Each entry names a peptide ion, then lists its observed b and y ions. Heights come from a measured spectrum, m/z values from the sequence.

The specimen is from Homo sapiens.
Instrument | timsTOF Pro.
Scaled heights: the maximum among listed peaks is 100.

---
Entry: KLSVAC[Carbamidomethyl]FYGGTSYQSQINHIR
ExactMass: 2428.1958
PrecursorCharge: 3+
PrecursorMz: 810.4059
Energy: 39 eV
x: [242.186,270.156,288.203,326.698,329.218,390.727,425.262,428.287,434.243,485.247,498.273,499.324,539.305,542.268,579.804,592.792,623.320,636.308,652.389,659.354,673.844,702.355,730.866,780.448,781.869,806.423,812.397,867.480,885.932,889.414,965.947,969.486,995.538,1001.465,1002.978,1026.508,1051.000,1071.507,1083.529,1094.516,1128.049,1151.058,1158.601,1184.577,1245.633,1271.609,1346.681]
intensity: [28,49,27,30,46,51,58,21,36,49,51,51,100,39,30,43,25,40,39,81,31,63,32,53,40,25,22,51,36,5,16,28,6,55,35,30,33,27,21,47,6,20,48,19,13,11,28]
label: ["b2","y4++","y2","y5++","b3","y6++","y3","b4","y7++","b8++","y8++","b5","y4","b10++","y9++","b11++","y10++","b12++","y5","b6","y11++","y12++","y13++","y6","b14++","b7","y14++","y7","y15++","b16++","y16++","b8","y8","y17++","b18++","b9","y18++","b19++","b10","y19++","b20++","y20++","y9","b11","y10","b12","y11"]

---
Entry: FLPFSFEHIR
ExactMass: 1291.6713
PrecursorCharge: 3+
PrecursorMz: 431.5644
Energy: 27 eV
x: [261.160,288.203,351.190,394.706,425.262,468.240,505.281,516.767,554.305,701.373,788.405,935.473]
intensity: [47,24,34,30,44,26,24,40,35,38,100,39]
label: ["b2","y2","y5++","y6++","y3","y7++","b4","y8++","y4","y5","y6","y7"]

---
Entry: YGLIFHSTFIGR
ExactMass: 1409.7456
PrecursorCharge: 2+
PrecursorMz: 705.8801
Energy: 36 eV
x: [221.092,232.140,334.176,345.224,447.260,492.293,593.341,594.329,680.373,731.388,817.432,818.420,919.467,964.500,1066.536,1077.584,1179.620,1190.668,1247.690]
intensity: [21,7,52,11,15,11,33,18,100,16,100,19,8,56,19,16,7,1,3]
label: ["b2","y2","b3","y3","b4","y4","y5","b5","y6","b6","y7","b7","b8","y8","b9","y9","b10","y10","y11"]

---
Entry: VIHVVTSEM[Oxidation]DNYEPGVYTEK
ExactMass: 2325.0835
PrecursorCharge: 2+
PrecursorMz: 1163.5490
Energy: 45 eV
x: [350.219,377.203,449.287,540.266,548.355,649.403,696.356,793.409,865.478,922.452,1461.620]
intensity: [48,69,52,23,11,37,56,100,56,57,49]
label: ["b3","y3","b4","y4","b5","b6","y6","y7","b8","y8","y12"]

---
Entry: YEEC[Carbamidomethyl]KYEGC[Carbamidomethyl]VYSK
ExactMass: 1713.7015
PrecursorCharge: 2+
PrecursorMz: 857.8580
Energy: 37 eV
x: [234.145,293.113,397.208,422.156,582.186,656.307,710.281,713.329,842.371,873.345,1002.387,1005.435,1133.530,1219.439,1293.560,1422.603]
intensity: [100,61,23,62,57,76,39,39,54,35,28,23,48,25,42,46]
label: ["y2","b2","y3","b3","b4","y5","b5","y6","y7","b6","b7","y8","y9","b9","y10","y11"]

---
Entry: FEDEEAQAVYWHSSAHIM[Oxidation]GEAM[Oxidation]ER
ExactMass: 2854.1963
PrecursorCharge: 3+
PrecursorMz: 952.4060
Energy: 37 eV
x: [277.118,392.145,484.712,521.188,650.230,675.792,708.298,721.268,744.322,837.362,849.326,855.333,918.893,920.363,968.418,968.427,1003.946,1019.432,1067.975,1103.494,1168.015,1232.536,1290.050]
intensity: [29,52,100,62,60,67,62,19,34,76,36,61,62,31,48,38,50,13,37,89,33,41,47]
label: ["b2","b3","y8++","b4","b5","y12++","y6","b6","y13++","y14++","b7","y7","y15++","b8","y8","y16++","y17++","b9","y18++","y19++","y20++","y21++","y22++"]

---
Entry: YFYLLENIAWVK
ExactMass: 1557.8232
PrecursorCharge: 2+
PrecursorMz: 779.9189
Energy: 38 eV
x: [246.181,311.139,432.261,474.202,503.298,587.286,616.382,700.370,730.425,829.413,859.467,943.456,972.551,1056.540,1085.635,1248.699,1313.656,1395.767]
intensity: [12,100,72,88,98,43,19,24,36,18,100,15,70,11,31,5,23,23]
label: ["y2","b2","y3","b3","y4","b4","y5","b5","y6","b6","y7","b7","y8","b8","y9","y10","b10","y11"]

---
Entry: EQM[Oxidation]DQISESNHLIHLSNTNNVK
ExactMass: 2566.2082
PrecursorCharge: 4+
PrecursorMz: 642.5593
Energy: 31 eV
x: [360.224,405.144,445.241,474.267,513.770,570.312,575.315,648.229,689.358,695.383,752.405,761.313,776.390,795.921,860.442,889.474,896.420,903.958,960.500,1026.533,1139.617,1428.606]
intensity: [59,24,63,39,84,47,31,80,57,47,57,26,83,99,100,62,57,70,47,47,28,38]
label: ["y3","b3","y8++","y4","y9++","y10++","y5","b5","y6","y12++","y13++","b6","y7","y14++","y15++","y8","b15++","y16++","y17++","y9","y10","b12"]